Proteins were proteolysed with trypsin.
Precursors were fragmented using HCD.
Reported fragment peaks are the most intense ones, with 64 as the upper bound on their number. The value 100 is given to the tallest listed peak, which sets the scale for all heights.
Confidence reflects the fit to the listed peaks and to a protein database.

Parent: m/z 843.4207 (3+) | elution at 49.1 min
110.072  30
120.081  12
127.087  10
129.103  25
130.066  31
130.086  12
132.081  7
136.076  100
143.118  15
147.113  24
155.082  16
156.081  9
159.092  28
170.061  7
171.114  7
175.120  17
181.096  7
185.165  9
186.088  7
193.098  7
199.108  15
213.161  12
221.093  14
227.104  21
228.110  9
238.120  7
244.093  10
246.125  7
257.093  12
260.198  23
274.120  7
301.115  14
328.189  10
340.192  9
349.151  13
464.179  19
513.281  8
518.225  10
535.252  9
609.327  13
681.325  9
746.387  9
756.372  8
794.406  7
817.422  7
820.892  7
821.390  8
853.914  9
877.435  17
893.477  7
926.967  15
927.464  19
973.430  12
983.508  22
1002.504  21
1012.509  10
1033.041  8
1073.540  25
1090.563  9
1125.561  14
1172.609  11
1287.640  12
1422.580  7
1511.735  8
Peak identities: 147.11 is y1 +K; 260.20 is y2 +I; 609.33 is y5 +SFD; 746.39 is y6 +H; 817.42 is y7 +A; 1002.50 is y10 +GGA; 1073.54 is y11 +A; 1172.61 is y12 +V; 1287.64 is y13 +D; 1511.74 is y15 +SH; 756.37 is y15++; 877.44 is y17++ +LE; 926.97 is y18++ +V; 983.51 is y19++ +L; 1033.04 is y20++ +V; 1090.56 is y21++ +D; 221.09 is b2 +YG; 349.15 is b3 +Q; 464.18 is b4 +D; 129.10 is y1-H2O; 130.09 is y1-NH3; 927.46 is y9-H2O; 193.10 is a2; 143.12 is VA-CO internal; 171.11 is VA internal; 185.17 is VL-CO internal; 186.09 is GQ internal; 213.16 is VL internal; 244.09 is QD internal; 301.12 is GQD internal; 328.19 is DVL internal; 110.07 is H immonium; 120.08 is F immonium; 136.08 is Y immonium
Possible sequences:
- YGQDVLVLESHDVAGGAAHSFDIK (99%)
Molecular formula: C112H170N30O37
Monoisotopic mass: 2527.2343 Da
Mass error: +2.4 ppm
Explained intensity: 63%
Bonds covered: 16 of 23
Stretches of unproven order: Y1-G2, L8-E9, S10-H11, G15-A17, S20-D22